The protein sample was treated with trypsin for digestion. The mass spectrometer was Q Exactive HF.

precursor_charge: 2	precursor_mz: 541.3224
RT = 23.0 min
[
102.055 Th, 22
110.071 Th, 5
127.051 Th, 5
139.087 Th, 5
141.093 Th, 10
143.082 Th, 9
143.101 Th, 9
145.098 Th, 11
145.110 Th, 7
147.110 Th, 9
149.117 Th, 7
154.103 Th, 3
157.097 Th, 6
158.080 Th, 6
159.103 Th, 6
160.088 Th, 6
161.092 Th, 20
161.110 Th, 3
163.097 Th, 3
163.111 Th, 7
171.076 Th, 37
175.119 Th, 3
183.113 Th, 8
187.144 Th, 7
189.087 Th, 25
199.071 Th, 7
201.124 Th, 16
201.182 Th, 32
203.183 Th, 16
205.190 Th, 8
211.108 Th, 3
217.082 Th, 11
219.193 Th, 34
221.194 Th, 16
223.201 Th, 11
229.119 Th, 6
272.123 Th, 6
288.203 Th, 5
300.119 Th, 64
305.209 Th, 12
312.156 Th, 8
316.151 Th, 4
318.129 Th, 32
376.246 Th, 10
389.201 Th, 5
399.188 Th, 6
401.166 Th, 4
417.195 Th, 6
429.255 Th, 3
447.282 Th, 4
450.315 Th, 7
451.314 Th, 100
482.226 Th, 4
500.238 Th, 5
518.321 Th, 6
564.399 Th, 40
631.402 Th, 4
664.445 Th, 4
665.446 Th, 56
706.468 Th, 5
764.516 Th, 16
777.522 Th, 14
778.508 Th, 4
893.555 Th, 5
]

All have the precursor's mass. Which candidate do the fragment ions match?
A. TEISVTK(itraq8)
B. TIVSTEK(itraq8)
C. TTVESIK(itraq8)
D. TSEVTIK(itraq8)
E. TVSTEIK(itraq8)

The answer is D.

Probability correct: 95%
Identified fragments: 102.055 is immonium E | 161.092 is a2 | 171.076 is b2-H2O | 183.113 is int(VT-H2O) | 189.087 is b2 | 199.071 is int(SE-H2O) | 201.124 is int(VT) | 211.108 is int(EV-H2O) | 217.082 is int(SE) | 229.119 is int(EV) | 300.119 is b3-H2O | 305.209 is cleaved tag | 316.151 is int(SEV) | 318.129 is b3 | 389.201 is a4 | 399.188 is b4-H2O | 417.195 is b4 | 447.282 is y5++ | 451.314 is y1 | 564.399 is y2 | 665.446 is y3 | 764.516 is y4 | 893.555 is y5